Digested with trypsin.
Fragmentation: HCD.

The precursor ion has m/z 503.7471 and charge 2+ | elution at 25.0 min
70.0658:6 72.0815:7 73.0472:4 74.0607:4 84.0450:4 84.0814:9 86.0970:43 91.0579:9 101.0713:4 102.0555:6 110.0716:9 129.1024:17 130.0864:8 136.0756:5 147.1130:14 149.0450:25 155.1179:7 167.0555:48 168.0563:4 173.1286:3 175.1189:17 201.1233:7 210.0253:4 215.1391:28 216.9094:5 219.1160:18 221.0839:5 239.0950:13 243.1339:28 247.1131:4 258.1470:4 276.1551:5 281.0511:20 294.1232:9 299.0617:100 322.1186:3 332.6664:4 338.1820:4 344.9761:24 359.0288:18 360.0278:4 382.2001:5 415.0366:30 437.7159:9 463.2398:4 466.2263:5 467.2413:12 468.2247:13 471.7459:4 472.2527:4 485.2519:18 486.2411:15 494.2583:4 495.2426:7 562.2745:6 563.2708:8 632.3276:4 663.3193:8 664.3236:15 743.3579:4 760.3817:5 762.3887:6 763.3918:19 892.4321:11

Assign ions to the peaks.
147.11: y1 | 276.16: y2 | 632.33: y5 | 760.38: y6 | 247.11: b2 | 129.10: y1-H2O | 130.09: y1-NH3 | 258.15: y2-H2O | 743.36: y6-NH3 | 219.12: a2 | 471.75: p-CH4SO^2 | 495.24: p-NH3^2 | 72.08: imm V | 84.05: imm E-H2O | 84.08: imm K-NH3 | 86.10: imm L/I | 101.07: imm Q | 102.06: imm E

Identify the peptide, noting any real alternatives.
M[+15.9949]VQLNEEK
Chance of being right: 0.98

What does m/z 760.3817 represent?
The ion y6 accounts for m/z 760.3817: the last 6 residues (QLNEEK), charge 1+.

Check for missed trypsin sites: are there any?
None.